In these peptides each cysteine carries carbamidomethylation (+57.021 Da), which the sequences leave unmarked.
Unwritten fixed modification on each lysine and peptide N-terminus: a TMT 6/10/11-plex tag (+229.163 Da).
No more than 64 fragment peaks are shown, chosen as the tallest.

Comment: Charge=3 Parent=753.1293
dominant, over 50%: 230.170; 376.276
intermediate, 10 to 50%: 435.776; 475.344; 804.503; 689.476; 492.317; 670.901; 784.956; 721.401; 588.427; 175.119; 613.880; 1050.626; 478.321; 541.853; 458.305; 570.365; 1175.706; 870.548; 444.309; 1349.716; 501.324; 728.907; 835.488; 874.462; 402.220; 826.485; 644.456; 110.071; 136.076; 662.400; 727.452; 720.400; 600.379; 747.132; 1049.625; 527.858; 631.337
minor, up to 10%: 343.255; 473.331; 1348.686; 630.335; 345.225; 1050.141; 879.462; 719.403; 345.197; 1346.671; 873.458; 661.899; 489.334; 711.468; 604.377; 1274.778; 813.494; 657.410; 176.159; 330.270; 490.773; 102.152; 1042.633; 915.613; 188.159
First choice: GKPEIVGSNLDTLVK (99%)
Calculated mass: 2256.3662 Da
Precursor mass error: -0.0 ppm
Intensity explained: 56%
Cleavages seen: 12 of 14
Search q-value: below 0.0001
Protein match: Condensin complex subunit 1 (Ncapd2, A6ILS7)
Residues: 774-788
Species: Rattus norvegicus
Precursor neutral mass: 2256.366 Da
Annotated peaks: 230.170: intact tag; 376.276: y1; 435.776: b4^2; 475.344: y2; 804.503: y5; 689.476: y4; 492.317: b5^2; 670.901: b9^2; 784.956: b11^2; 588.427: y3; 613.880: b8^2; 541.853: b6^2; 570.365: b7^2; 870.548: b4; 835.488: b12^2; 826.485: b12-H2O^2; 644.456: b2; 727.452: b10^2; 747.132: precursor-H2O^3; 661.899: b9-H2O^2

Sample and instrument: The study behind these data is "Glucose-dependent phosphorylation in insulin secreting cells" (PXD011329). Species sampled: Rattus norvegicus. Sample details: strain: INS-1E; material: cell lysate; medium: Krebs-Ringer bicarbonate HEPES buffer; multiplexed conditions: high glucose 16.7 mM and low glucose 2.5 mM at 5, 30 and 60 min. Proteins were cut into peptides with trypsin. The spectra were recorded on LTQ Orbitrap Elite.